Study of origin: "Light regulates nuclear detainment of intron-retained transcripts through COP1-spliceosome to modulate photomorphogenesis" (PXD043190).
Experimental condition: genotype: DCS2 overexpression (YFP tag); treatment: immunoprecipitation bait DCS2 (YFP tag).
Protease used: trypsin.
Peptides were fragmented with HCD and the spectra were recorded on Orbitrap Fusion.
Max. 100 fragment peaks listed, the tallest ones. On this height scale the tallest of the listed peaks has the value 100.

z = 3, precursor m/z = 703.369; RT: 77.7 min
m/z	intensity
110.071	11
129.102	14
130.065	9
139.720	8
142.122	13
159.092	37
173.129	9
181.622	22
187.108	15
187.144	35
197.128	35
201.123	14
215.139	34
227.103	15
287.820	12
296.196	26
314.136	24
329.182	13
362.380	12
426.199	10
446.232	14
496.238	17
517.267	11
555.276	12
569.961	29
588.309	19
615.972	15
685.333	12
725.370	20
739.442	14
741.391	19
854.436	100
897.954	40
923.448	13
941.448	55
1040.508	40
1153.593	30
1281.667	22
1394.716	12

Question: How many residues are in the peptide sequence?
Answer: Residue count: 20.

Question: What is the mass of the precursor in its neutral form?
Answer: The expression (m/z − 1.00728) × 3 evaluates to 2107.085 Da.

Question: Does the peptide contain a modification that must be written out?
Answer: No, nothing to report.

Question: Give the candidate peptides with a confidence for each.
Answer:
1. LTVSPESIQLVSEHAAANNK (prob. 0.99)

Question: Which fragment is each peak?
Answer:
854.436: y16++
941.448: y9
1040.508: y10
897.954: y17++
197.128: b2-H2O
187.144: a2
215.139: b2
1153.593: y11
296.196: b3-H2O
314.136: int. SPE
1281.667: y12
725.370: y7
741.391: y14++
588.309: y6
227.103: int. PE
187.108: int. VS
201.123: int. TV
129.102: y1-H2O
446.232: y4
329.182: int. SIQ
923.448: y9-H2O
555.276: int. PESIQ
1394.716: y13
110.071: imm H
517.267: y5
173.129: int. TV-CO

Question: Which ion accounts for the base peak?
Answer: m/z 854.436 = y16++; the last 16 residues (PESIQLVSEHAAANNK), charge 2+.

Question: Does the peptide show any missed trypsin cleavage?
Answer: Count: 0.

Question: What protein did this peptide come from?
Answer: Adenosine kinase 2 (ADK2, Q9LZG0), residues 172 to 191 (other genes whose proteins hold it: 3).

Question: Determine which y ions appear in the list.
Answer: y4, y5, y6, y7, y9, y10, y11, y12, y13, y14, y16 and y17.